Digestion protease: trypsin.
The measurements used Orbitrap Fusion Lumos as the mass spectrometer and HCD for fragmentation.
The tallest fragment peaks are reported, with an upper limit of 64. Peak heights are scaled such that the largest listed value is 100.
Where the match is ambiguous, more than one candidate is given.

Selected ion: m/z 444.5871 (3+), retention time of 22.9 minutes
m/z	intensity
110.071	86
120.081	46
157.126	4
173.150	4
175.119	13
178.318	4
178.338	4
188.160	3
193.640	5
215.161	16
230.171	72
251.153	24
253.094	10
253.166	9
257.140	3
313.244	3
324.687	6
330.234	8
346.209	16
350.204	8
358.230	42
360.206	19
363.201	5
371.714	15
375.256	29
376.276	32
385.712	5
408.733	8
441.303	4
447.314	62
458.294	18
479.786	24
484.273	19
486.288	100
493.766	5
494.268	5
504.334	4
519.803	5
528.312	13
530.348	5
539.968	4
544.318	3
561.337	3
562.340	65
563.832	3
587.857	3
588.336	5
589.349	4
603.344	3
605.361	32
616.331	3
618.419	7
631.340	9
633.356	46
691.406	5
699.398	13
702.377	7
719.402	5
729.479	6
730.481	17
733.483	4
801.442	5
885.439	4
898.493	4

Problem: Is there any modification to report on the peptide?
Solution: Yes, this peptide has a TMT 6/10/11-plex tag on the N-terminus and a TMT 6/10/11-plex tag on K7.

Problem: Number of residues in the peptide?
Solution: The peptide has 7 residues.

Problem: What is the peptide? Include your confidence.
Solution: (+229.16)-QQFHDAK(+229.16)
Posterior probability: 99%

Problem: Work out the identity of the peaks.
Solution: [(376.276, "y1"), (447.314, "y2"), (562.340, "y3"), (699.398, "y4"), (350.204, "y4^2+"), (358.230, "b1"), (486.288, "b2"), (633.356, "b3"), (385.712, "b4^2+"), (885.439, "b5"), (616.331, "b3-NH3"), (330.234, "a1"), (458.294, "a2"), (605.361, "a3"), (253.094, "internal HD"), (110.071, "imm H"), (120.081, "imm F"), (230.171, "cleaved tag")]

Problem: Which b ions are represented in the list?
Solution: b1, b2, b3, b4 and b5.

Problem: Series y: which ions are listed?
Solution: y1, y2, y3 and y4.

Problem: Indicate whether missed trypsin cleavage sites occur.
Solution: None present.

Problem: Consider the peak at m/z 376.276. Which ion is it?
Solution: The ion at m/z 376.276 is y1, corresponding to the last residue (K), charge 1+.